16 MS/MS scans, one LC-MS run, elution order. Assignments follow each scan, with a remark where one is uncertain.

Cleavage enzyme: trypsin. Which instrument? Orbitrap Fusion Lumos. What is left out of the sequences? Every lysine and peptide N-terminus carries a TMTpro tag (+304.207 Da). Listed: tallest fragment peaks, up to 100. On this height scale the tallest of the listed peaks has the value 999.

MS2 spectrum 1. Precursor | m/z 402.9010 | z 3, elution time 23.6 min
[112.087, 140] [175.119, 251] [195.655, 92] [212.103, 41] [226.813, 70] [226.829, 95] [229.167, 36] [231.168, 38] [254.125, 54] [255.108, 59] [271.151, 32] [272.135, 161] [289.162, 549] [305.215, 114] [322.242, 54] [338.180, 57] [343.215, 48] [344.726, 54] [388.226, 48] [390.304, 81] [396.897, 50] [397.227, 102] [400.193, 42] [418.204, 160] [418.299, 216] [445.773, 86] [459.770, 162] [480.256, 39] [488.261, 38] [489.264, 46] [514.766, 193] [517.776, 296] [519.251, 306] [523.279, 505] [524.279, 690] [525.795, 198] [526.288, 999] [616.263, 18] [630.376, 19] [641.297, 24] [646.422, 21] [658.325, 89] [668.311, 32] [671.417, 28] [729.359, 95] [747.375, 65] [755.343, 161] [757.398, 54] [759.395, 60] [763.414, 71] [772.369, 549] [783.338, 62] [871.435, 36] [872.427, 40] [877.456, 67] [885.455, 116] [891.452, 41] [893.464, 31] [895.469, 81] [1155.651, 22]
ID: INRTENR (98%)
What each peak is:
175.119,y1
289.162,y2
418.204,y3
519.251,y4
338.180,y5++
418.299,b1
344.726,b3++
459.770,b5++
271.151,y2-H2O
272.135,y2-NH3
400.193,y3-H2O
658.325,y5-NH3
772.369,y6-NH3
671.417,b3-NH3
390.304,a1
396.897,precursor-H2O+++
397.227,precursor-NH3+++
112.087,imm R-NH3
305.215,cleaved tag

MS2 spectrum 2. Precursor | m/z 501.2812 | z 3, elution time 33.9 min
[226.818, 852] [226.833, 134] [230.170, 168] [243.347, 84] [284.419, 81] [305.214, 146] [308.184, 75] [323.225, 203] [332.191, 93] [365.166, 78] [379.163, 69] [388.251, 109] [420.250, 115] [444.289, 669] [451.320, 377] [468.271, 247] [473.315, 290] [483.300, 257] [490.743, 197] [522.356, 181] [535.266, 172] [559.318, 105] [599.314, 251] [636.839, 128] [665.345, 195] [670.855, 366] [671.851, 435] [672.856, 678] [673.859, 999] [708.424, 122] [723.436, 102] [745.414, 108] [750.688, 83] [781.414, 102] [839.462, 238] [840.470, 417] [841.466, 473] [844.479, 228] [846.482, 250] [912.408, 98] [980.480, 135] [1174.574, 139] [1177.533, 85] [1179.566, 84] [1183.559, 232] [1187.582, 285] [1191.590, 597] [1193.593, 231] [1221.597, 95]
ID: RDSMGEAK (65%)
What each peak is:
451.320,y1
522.356,y2
708.424,y4
839.462,y5
332.191,b3++
980.480,b6
490.743,b6++
559.318,b2-NH3
305.214,cleaved tag

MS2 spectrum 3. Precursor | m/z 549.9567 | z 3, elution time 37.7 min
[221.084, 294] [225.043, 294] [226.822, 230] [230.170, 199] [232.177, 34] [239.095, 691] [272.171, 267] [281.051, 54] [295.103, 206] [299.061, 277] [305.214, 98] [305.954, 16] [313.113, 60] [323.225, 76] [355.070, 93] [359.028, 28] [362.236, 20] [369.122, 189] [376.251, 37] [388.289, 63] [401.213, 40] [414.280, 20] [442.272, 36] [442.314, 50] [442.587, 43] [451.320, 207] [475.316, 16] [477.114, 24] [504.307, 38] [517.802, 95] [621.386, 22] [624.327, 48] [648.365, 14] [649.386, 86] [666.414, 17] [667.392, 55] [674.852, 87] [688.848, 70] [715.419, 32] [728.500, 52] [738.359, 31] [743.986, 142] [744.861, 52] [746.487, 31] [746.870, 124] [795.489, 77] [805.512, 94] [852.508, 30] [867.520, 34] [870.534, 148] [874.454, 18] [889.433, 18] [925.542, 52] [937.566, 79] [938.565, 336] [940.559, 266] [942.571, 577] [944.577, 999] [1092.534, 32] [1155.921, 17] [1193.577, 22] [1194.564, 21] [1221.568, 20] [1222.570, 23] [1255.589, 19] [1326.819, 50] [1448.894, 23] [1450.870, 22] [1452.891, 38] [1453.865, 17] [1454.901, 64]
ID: AQLNNMRDEPR (35%)
What each peak is:
272.171,y2
401.213,y3
376.251,b1
504.307,b2
624.327,b8++
688.848,b9++
1255.589,y10-NH3
305.214,cleaved tag

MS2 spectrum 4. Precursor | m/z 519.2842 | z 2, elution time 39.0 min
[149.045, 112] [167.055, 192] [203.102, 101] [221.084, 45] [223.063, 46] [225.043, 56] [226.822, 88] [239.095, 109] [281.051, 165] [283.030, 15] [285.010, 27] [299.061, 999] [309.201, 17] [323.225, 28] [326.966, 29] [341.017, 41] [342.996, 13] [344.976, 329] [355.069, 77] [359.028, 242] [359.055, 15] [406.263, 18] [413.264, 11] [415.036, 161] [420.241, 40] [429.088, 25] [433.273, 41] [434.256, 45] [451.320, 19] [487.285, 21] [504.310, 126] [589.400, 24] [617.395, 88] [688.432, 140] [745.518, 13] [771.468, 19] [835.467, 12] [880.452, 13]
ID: QAIAM[+15.9949]PS (80%)
What each peak is:
203.102,y2
433.273,b1
504.310,b2
617.395,b3
688.432,b4
835.467,b5
487.285,b2-NH3
771.468,b5-CH4SO
589.400,a3

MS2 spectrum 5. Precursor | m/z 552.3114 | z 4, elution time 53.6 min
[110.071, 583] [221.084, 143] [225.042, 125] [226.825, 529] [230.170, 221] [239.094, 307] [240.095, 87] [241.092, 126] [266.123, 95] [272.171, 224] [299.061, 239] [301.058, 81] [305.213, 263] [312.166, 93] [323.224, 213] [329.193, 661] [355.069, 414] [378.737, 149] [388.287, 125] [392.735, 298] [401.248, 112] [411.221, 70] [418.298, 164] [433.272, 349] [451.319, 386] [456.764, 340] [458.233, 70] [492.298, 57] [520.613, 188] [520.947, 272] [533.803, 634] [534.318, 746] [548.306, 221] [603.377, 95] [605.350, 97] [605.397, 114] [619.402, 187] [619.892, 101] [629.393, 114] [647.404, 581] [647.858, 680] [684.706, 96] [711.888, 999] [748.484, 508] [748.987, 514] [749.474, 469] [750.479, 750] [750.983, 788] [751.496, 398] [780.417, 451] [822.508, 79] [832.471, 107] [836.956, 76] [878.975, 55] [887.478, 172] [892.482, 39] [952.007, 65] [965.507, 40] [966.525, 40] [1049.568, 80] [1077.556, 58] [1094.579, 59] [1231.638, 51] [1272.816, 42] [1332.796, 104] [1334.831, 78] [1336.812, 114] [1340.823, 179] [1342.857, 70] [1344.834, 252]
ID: QTLHQVEPLREIEPGR (98%)
What each peak is:
329.193,y3
458.233,y4
533.803,y9++
647.858,y11++
711.888,y12++
780.417,y13++
520.613,y13+++
836.956,y14++
887.478,y15++
433.272,b1
534.318,b2
647.404,b3
392.735,b4++
456.764,b5++
312.166,y3-NH3
1049.568,y9-NH3
878.975,y15-NH3++
629.393,b3-H2O
266.123,int(HQ)
110.071,imm H
305.213,cleaved tag
520.947,y13+++ isotope

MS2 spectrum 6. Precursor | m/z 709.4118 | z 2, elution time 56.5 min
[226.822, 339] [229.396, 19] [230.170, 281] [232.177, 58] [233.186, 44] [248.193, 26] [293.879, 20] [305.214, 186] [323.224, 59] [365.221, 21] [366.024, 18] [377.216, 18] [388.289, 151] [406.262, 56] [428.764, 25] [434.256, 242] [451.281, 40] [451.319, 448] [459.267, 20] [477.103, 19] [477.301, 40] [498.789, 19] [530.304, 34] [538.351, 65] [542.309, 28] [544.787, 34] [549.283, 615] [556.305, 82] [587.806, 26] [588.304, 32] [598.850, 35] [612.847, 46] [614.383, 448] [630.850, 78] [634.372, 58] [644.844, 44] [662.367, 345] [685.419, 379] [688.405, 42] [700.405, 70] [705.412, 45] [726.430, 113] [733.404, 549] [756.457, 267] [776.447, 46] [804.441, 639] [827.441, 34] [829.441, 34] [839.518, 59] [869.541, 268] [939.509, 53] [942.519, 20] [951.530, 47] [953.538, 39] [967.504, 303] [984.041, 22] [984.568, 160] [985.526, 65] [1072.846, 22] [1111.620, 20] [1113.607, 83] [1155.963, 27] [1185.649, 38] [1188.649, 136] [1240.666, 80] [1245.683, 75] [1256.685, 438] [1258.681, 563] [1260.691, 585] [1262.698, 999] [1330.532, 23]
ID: EDLAAYK (95%)
What each peak is:
451.319,y1
614.383,y2
685.419,y3
756.457,y4
869.541,y5
984.568,y6
434.256,b1
549.283,b2
662.367,b3
733.404,b4
804.441,b5
967.504,b6
406.262,a1
634.372,a3
705.412,a4
776.447,a5
939.509,a6
700.405,precursor-H2O++
305.214,cleaved tag

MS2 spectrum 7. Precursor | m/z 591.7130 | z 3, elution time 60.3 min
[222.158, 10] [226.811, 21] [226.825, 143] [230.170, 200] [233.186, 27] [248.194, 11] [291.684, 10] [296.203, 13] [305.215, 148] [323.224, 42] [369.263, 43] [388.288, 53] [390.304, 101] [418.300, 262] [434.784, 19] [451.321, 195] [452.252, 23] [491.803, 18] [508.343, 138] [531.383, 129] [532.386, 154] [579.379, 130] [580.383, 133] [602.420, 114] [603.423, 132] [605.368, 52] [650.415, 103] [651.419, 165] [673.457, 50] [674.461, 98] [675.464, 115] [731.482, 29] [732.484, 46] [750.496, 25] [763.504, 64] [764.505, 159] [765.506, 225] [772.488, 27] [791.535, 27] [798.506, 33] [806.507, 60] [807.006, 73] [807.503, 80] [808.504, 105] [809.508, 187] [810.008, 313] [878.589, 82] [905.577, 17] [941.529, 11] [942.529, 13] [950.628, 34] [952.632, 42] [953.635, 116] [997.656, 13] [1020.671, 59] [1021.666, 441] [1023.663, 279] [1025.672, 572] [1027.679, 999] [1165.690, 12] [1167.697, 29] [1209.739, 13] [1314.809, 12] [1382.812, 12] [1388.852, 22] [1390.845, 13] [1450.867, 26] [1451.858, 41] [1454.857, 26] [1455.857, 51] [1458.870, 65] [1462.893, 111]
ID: KMNNLLK (65%)
What each peak is:
451.321,y1
791.535,y4
905.577,y5
369.263,b1++
434.784,b2++
491.803,b3++
1209.739,b5
605.368,b5++
305.215,cleaved tag

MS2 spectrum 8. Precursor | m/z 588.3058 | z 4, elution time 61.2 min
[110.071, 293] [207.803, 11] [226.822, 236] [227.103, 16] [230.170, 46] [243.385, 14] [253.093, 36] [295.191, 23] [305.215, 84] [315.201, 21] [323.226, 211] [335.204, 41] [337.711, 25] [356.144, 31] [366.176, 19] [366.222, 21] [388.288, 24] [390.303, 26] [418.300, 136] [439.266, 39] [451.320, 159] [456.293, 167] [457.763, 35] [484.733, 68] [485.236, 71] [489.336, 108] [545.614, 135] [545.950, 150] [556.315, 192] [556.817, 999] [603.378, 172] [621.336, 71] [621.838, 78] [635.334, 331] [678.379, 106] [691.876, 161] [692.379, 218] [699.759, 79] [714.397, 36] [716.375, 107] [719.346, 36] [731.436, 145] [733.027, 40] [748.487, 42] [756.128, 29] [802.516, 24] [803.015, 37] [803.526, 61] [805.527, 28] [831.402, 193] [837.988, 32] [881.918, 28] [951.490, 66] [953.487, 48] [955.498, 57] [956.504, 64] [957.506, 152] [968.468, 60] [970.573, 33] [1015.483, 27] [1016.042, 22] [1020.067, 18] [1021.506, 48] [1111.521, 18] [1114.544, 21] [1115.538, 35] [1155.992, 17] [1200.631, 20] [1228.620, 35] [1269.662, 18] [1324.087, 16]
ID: AGRPPMPEELHDEMPALR (85%)
What each peak is:
456.293,y4
716.375,y6
831.402,y7
968.468,y8
484.733,y8++
295.191,b3++
457.763,b6++
1269.662,b9
635.334,b9++
691.876,b10++
545.614,b12+++
439.266,y4-NH3
335.204,b4-NH3++
356.144,int(PEE)
366.176,int(LHD)
110.071,imm H
305.215,cleaved tag
485.236,y8++ isotope
545.950,b12+++ isotope
692.379,b10++ isotope

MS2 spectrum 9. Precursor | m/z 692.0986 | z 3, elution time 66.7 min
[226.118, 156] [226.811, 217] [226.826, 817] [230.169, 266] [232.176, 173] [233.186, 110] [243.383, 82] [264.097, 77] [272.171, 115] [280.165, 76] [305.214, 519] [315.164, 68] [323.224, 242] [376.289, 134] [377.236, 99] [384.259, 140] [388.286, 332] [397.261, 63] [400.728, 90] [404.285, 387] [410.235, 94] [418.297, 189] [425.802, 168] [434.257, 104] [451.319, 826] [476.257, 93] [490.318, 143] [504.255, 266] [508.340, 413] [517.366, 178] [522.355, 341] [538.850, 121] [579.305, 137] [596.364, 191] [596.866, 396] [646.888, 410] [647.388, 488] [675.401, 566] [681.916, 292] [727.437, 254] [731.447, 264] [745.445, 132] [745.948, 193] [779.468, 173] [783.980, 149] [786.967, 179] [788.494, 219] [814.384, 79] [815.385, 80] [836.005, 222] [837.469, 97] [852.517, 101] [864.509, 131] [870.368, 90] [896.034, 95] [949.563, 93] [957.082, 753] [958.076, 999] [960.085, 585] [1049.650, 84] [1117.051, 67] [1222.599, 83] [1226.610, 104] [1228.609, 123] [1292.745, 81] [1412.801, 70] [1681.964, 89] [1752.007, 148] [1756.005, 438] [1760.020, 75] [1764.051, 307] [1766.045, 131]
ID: VIFNKENIGK (80%)
What each peak is:
451.319,y1
508.340,y2
864.509,y5
779.468,y8++
836.005,y9++
404.285,b1
517.366,b2
727.437,b7++
783.980,b8++
376.289,a1
305.214,cleaved tag

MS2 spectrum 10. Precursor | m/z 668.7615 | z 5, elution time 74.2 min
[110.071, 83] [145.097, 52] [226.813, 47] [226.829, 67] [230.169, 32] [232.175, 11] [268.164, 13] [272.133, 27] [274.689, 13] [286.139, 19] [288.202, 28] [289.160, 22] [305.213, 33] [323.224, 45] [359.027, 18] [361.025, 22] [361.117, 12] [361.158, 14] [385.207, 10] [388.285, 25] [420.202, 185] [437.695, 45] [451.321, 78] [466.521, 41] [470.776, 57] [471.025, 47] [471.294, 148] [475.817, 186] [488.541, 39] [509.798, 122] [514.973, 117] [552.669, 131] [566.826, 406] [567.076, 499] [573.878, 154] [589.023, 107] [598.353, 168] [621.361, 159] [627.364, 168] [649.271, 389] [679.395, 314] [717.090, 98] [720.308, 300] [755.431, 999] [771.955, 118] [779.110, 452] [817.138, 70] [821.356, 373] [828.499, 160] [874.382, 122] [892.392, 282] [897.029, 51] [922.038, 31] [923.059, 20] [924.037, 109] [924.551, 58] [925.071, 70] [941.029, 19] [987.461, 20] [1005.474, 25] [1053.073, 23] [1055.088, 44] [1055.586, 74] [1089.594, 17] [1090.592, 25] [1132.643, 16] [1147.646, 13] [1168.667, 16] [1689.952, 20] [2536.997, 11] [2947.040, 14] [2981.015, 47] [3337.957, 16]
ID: NVKPVHQMLHSVGLDALATANDMNR (98%)
What each peak is:
289.160,y2
420.202,y3
649.271,y5
720.308,y6
821.356,y7
892.392,y8
1005.474,y9
475.817,b3++
573.878,b5++
471.294,b7+++
771.955,b8++
514.973,b8+++
828.499,b9++
552.669,b9+++
897.029,b10++
598.353,b10+++
627.364,b11+++
679.395,b13+++
717.090,b14+++
1132.643,b15++
755.431,b15+++
779.110,b16+++
272.133,y2-NH3
874.382,y8-H2O
437.695,y8-H2O++
987.461,y9-H2O
286.139,int(GLD)
361.117,int(NDM)
385.207,int(VGLD)
110.071,imm H
305.213,cleaved tag

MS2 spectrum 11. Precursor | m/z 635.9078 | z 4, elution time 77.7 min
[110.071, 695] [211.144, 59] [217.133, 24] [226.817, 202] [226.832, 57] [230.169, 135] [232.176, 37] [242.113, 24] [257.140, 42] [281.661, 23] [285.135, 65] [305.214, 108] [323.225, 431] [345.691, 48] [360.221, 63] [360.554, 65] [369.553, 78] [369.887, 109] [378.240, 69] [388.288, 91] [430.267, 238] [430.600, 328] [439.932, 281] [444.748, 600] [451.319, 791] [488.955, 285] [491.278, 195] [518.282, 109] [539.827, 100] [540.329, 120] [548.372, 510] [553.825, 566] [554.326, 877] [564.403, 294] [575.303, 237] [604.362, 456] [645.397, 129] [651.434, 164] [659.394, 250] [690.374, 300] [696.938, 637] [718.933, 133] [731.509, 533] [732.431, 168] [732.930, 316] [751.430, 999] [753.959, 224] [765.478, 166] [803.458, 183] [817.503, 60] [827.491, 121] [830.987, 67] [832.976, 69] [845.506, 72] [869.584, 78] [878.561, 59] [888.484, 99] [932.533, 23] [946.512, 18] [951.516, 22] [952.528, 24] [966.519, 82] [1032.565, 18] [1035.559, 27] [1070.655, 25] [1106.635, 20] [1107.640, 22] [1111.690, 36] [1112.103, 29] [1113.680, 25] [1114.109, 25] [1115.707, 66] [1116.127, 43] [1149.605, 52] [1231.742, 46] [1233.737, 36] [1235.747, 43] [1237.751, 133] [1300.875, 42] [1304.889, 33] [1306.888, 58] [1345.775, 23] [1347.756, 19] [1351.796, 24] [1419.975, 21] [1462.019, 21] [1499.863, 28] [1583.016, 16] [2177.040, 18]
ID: GAEQIYIPVLIKKR (50%)
What each peak is:
1462.019,y7
731.509,y7++
869.584,y9++
690.374,b4
803.458,b5
966.519,b6
305.214,cleaved tag

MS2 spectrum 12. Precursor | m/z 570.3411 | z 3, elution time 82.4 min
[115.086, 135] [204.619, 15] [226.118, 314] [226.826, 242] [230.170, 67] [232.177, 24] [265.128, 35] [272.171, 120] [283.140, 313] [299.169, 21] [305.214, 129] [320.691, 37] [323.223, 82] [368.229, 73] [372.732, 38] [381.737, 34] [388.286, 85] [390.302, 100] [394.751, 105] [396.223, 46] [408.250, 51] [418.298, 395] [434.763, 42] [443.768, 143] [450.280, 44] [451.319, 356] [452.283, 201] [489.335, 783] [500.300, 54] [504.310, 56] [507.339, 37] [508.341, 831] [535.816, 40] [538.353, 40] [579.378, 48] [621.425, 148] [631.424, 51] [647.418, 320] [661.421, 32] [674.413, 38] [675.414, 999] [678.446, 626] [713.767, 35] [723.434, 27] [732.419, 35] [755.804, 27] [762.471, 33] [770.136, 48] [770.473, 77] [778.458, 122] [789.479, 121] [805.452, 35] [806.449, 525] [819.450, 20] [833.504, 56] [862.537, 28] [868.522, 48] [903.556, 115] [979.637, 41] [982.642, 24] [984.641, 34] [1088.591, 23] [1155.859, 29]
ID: IAWMPQGLGK (98%)
What each peak is:
451.319,y1
508.341,y2
621.425,y3
678.446,y4
903.556,y6
452.283,y6++
418.298,b1
489.335,b2
675.414,b3
806.449,b4
1088.591,b7
661.421,y4-NH3
789.479,y5-NH3
443.768,y6-NH3++
390.302,a1
647.418,a3
778.458,a4
226.118,int(PQ)
283.140,int(PQG)
299.169,int(QGL)
396.223,int(PQGL)
305.214,cleaved tag

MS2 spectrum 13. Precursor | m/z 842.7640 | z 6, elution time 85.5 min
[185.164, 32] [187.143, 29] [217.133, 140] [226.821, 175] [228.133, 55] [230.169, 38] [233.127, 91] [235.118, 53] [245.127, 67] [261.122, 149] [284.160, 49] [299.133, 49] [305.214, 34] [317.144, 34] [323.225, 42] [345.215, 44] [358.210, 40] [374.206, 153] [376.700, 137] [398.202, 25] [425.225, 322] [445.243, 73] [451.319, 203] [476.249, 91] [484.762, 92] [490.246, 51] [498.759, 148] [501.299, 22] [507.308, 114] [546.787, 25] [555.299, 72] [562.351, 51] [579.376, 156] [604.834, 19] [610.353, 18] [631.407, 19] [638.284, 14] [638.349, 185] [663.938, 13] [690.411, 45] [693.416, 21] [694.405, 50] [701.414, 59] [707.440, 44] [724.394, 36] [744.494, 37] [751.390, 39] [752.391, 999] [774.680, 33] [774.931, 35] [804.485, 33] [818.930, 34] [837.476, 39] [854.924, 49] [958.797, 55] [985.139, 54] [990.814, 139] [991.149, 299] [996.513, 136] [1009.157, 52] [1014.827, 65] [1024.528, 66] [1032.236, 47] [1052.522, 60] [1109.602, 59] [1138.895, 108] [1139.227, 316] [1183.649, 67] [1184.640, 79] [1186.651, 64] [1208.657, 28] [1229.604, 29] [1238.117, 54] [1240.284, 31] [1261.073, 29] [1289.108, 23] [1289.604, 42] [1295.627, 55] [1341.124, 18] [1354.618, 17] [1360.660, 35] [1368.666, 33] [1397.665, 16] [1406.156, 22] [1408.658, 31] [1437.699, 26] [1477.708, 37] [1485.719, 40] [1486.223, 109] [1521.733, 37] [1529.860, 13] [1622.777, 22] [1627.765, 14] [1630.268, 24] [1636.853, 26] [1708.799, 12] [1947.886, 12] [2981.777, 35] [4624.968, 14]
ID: TTMNPFLVQSTLPYLAPHFDQIANHHYRPAFDEGMQQK (90%)
What each peak is:
451.319,y1
579.376,y2
707.440,y3
1368.666,y20++
1485.719,y22++
990.814,y22+++
1138.895,y26+++
507.308,b2
638.349,b3
752.391,b4
996.513,b6
1109.602,b7
1208.657,b8
562.351,y2-NH3
690.411,y3-NH3
1437.699,y10-NH3
610.353,a3
724.394,a4
299.133,int(QST-H2O)
317.144,int(QST)
358.210,int(PFL)
374.206,int(LPY)
445.243,int(PYLA)
305.214,cleaved tag
991.149,y22+++ isotope
1139.227,y26+++ isotope
1486.223,y22++ isotope

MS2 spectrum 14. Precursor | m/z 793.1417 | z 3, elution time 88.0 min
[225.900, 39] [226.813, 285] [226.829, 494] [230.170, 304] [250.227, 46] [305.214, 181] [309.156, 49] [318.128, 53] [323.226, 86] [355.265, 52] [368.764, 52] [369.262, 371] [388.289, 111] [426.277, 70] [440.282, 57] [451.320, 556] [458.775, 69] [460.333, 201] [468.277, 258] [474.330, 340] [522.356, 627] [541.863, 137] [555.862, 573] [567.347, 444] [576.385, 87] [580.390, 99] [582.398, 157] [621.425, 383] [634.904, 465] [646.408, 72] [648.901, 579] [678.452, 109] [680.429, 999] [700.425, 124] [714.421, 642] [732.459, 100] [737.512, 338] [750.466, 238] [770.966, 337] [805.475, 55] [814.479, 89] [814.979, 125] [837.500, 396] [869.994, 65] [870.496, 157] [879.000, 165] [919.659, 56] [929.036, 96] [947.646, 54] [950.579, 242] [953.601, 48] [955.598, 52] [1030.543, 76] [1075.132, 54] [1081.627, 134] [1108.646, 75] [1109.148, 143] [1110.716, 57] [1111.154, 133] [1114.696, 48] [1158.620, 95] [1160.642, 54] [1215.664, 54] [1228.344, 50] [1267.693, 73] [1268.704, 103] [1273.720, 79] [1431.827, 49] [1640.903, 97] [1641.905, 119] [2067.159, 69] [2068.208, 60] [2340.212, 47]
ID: KPIYWMLSEVAK (99%)
What each peak is:
451.320,y1
522.356,y2
621.425,y3
750.466,y4
837.500,y5
950.579,y6
1081.627,y7
1267.693,y8
1640.903,y11
737.512,b1
369.262,b1++
947.646,b3
474.330,b3++
1110.716,b4
555.862,b4++
648.901,b5++
714.421,b6++
770.966,b7++
814.479,b8++
879.000,b9++
732.459,y4-H2O
805.475,b8-H2O++
869.994,b9-H2O++
919.659,a3
318.128,int(WM)
305.214,cleaved tag
814.979,b8++ isotope
1268.704,y8 isotope
1641.905,y11 isotope

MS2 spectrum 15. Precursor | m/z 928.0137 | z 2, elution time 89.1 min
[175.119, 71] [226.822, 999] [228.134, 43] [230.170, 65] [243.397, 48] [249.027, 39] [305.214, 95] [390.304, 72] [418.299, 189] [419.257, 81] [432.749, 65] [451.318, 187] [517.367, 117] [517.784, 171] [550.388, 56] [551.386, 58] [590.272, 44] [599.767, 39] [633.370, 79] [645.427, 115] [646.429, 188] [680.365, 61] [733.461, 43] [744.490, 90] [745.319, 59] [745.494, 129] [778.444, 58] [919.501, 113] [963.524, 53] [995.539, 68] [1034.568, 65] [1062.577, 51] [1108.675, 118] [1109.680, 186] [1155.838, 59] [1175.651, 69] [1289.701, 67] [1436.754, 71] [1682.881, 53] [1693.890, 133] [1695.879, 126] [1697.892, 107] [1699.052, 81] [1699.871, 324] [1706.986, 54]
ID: NFNLAMINPIFTR (90%)
What each peak is:
175.119,y1
633.370,y5
1062.577,y9
1175.651,y10
1289.701,y11
1436.754,y12
419.257,b1
680.365,b3
995.539,b6
919.501,precursor-NH3++
305.214,cleaved tag

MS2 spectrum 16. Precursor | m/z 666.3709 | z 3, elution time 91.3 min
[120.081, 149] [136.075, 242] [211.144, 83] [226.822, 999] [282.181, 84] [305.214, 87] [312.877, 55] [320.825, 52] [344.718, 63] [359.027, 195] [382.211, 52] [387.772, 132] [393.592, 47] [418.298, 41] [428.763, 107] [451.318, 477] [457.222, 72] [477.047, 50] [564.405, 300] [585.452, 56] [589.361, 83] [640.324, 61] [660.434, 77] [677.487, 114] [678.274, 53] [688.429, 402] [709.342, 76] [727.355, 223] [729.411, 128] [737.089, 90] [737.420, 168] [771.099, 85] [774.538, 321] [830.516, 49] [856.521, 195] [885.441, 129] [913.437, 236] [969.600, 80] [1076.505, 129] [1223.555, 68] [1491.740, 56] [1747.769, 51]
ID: YDGSWYFPLLK (99%)
What each peak is:
451.318,y1
564.405,y2
677.487,y3
774.538,y4
387.772,y4++
640.324,b3
727.355,b4
913.437,b5
1076.505,b6
1223.555,b7
709.342,b4-H2O
885.441,a5
211.144,int(PL)
120.081,imm F
136.075,imm Y
305.214,cleaved tag